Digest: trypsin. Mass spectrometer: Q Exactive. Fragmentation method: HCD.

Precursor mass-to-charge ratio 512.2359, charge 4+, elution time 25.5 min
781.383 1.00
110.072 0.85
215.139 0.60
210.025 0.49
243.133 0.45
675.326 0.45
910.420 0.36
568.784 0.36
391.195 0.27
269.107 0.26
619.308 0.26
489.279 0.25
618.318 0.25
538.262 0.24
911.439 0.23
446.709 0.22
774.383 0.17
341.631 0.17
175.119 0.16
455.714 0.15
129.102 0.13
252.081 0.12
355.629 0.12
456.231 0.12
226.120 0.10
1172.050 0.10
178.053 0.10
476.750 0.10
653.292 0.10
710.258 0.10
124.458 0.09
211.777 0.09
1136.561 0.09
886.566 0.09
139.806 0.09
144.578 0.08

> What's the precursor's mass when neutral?
M = (m/z − 1.00728) × 4 = 2044.914 Da.

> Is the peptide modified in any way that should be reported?
Yes, carbamidomethylation on C3.

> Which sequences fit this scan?
MHC(+57.02)SGHVTPQHVHEAYR
Certainty: confident, 99%
Not ruled out: -

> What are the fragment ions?
| m/z | ion |
|---|---|
| 110.072 | immonium H |
| 175.119 | y1 |
| 269.107 | b2 |
| 355.629 | b6²⁺ |
| 456.231 | y7²⁺ |
| 538.262 | y4 |
| 568.784 | y9²⁺ |
| 619.308 | y10²⁺ |
| 675.326 | y5 |
| 710.258 | b6 |
| 774.383 | y6 |
| 911.439 | y7 |
| 1136.561 | y9 |

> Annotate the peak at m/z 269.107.
The signal at m/z 269.107 corresponds to b2, namely the first 2 residues (MH), charge 1+.

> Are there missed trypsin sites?
Count: 0.